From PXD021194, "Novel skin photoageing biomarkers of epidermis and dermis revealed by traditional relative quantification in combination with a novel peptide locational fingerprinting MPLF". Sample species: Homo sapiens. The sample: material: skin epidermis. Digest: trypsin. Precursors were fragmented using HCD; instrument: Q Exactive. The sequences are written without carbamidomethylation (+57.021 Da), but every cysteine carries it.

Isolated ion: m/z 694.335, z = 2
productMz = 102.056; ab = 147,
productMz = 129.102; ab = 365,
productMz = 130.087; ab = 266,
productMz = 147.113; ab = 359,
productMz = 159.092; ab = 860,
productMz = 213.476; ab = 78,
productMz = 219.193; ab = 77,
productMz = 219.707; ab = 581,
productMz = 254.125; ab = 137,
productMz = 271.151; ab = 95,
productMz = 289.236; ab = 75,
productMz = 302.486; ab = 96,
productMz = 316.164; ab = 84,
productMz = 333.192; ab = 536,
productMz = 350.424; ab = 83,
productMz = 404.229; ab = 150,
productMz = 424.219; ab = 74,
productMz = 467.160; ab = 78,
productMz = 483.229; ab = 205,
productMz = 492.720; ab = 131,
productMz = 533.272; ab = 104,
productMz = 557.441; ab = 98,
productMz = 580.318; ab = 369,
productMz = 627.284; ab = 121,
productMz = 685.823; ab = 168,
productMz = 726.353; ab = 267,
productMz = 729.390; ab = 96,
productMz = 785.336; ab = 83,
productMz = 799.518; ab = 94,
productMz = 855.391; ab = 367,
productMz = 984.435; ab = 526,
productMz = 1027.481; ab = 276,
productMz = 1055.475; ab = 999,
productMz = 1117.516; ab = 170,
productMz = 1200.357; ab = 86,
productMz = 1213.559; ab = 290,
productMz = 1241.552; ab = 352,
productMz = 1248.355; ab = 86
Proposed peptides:
1) NRPDSGVEEAWK (very strong, 99%)
Molecular formula: C59H90N18O21
Calculated monoisotopic mass: 1386.6528 Da
Bond coverage: 8 of 11
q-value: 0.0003
Organism: Homo sapiens
Residues the ladder does not order: N1-R2, P3-D4, S5-G6
Annotation: y1 +K at 147.11, y2 +W at 333.19, y3 +A at 404.23, y4 +E at 533.27, y10 at 1117.52, b2 +NR at 271.15, b4 +PD at 483.23, b6 +SG at 627.28, b7 +V at 726.35, b8 +E at 855.39, b9 +E at 984.44, b9++ at 492.72, b10 +A at 1055.48, b11 +W at 1241.55, y1-H2O at 129.10, y1-NH3 at 130.09, y2-NH3 at 316.16, b2-NH3 at 254.13, a10 at 1027.48, a11 at 1213.56, p-NH3++ at 685.82, Imm-E at 102.06, Imm-W at 159.09